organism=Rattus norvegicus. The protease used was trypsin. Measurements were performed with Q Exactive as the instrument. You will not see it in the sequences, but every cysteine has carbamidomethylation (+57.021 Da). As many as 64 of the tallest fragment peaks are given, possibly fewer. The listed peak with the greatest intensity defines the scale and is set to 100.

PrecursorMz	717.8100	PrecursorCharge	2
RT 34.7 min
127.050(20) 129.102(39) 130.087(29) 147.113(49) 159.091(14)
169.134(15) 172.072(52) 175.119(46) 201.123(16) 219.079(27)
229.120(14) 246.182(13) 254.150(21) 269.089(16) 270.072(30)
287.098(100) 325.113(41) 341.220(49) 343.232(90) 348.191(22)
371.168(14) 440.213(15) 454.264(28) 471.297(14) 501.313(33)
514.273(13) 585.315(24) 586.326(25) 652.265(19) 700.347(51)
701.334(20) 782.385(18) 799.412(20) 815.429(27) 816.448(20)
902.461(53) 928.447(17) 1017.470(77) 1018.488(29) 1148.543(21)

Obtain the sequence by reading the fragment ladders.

A neutral mass of 1433.605 Da follows from the precursor at m/z 717.8100 with charge 2+.

y ions, from the C-terminus, starting at water plus a proton (19.018):
y1 147.113: +128.095 = K
y2 246.182: +99.069 = V
y3 343.232: +97.050 = P
y4 471.297: +128.065 = Q
y5 586.326: +115.029 = D
y7 815.429: +229.103 = possibly Q + T
y8 902.461: +87.032 = S
y9 1017.470: +115.009 = D
Between the last y ion and the whole peptide (MH+): 417.14 = a gap that this step does not resolve

From a start of one proton (1.007), the b ions read from the N-terminal end:
b2 172.072: +171.065 = possibly G + N
b3 287.098: +115.026 = D

Across the two ladders, b 287.098 to the complement of y 1017.470: 131.05 = M

The steps fix <gap 171.065>DMDS<gap 229.103>DQPVK, where a mass stands for residues that they leave open.

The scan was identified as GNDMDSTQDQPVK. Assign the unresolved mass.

Gap 171.065 -> GN (171.064)
Gap 229.103 -> TQ (229.106)
The peptide's calculated mass is 1433.609 Da.

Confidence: 0.99
Annotation:
y1 147.113
y2 246.182
y3 343.232
y4 471.297
y5 586.326
y7 815.429
y8 902.461
y9 1017.470
y10 1148.543
b2 172.072
b3 287.098
y1-18 129.102
y1-17 130.087
y4-17 454.264
b3-18 269.089
b3-17 270.072
internal DQPV 440.213